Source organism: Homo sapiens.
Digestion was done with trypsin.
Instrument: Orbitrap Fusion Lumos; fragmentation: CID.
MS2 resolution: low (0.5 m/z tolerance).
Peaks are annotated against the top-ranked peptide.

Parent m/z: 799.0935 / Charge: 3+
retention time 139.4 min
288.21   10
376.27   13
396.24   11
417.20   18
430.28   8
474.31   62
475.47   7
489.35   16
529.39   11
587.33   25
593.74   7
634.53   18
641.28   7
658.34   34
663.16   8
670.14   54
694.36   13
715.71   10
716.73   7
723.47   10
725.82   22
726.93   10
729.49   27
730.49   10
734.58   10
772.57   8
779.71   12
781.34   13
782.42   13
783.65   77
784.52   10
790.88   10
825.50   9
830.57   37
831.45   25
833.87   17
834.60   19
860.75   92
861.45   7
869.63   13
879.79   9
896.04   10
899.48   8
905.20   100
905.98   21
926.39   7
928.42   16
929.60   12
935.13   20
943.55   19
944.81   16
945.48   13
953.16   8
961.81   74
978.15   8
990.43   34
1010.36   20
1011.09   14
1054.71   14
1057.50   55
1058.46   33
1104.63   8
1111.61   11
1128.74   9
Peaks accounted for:
m/z 288.21: y2 +LR
m/z 417.20: y3 +E
m/z 474.31: y4 +G
m/z 587.33: y5 +L
m/z 658.34: y6 +A
m/z 729.49: y7 +A
m/z 830.57: y8 +T
m/z 943.55: y9 +L
m/z 1128.74: y11 +GQ
m/z 670.14: y13^2 +PL
m/z 734.58: y14^2 +E
m/z 834.60: y16^2 +AE
m/z 935.13: y18^2 +NS
m/z 430.28: b2 +(tmt)-AE
m/z 928.42: b7
m/z 1057.50: b8 +E
m/z 634.53: b10^2 +PL
m/z 663.16: b11^2 +G
m/z 783.65: b13^2 +QL
m/z 833.87: b14^2 +T
m/z 905.20: b16^2 +AA
m/z 961.81: b17^2 +L
m/z 990.43: b18^2 +G
m/z 1054.71: b19^2 +E
m/z 782.42: b6-NH3
m/z 860.75: b15-H2O^2
m/z 896.04: b16-H2O^2
m/z 475.47: y4 13C
m/z 730.49: y7 13C
m/z 831.45: y8 13C
m/z 929.60: b7 13C
m/z 1058.46: b8 13C
Leading candidate: (tmt)-AEPNSAEEPLGQLTAALGELR - 0.99
Mods: a TMT 6/10/11-plex tag on the N-terminus | Formula: C100[13C]4H172N27[15N]O36 | Monoisotopic mass: 2394.2594 Da | Cleavages seen: 15 of 20 | From protein: Fanconi anemia group A protein (FANCA, O15360) | Location: 641-661 | Taxon: Homo sapiens | Observed mass: 2394.259 Da